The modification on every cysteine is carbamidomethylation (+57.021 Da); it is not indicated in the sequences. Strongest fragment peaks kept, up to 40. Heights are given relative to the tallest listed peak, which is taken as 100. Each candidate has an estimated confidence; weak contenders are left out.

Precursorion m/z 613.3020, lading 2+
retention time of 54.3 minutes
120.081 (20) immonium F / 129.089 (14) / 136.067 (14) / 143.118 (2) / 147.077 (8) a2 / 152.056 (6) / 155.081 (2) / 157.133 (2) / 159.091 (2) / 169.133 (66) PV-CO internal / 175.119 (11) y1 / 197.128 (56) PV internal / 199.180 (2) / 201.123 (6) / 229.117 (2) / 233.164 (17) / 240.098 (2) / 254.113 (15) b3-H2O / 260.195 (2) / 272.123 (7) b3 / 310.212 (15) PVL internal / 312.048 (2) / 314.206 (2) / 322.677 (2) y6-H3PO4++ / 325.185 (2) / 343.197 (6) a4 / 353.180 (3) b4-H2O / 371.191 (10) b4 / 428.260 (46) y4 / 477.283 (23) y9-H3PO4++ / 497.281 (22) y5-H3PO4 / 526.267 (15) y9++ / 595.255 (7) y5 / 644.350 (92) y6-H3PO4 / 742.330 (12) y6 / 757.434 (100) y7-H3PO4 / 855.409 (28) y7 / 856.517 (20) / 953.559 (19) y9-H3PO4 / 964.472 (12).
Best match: SSPVLFS[+79.9663]PVGR
Probability correct: 99%
Not ruled out: n/a
Mods: phosphorylation on S7; Elemental formula: C52H85N14O18P; Precursor error: -0.8 ppm; Share of listed intensity explained: 84%; Cleavages seen: 7 of 10; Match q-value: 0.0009; Protein match: Nuclear pore complex protein Nup133 (NUP133, Q8WUM0); Position in protein: 44-54; Precursor neutral mass: 1224.589 Da; Specificity: one end was not made by the enzyme

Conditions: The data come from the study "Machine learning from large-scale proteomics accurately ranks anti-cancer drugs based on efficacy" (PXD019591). Sampled organism(s): Homo sapiens. Conditions of this sample: material: cancer cell line. Proteins were cut into peptides with trypsin. Instrument for these spectra: Q Exactive Plus.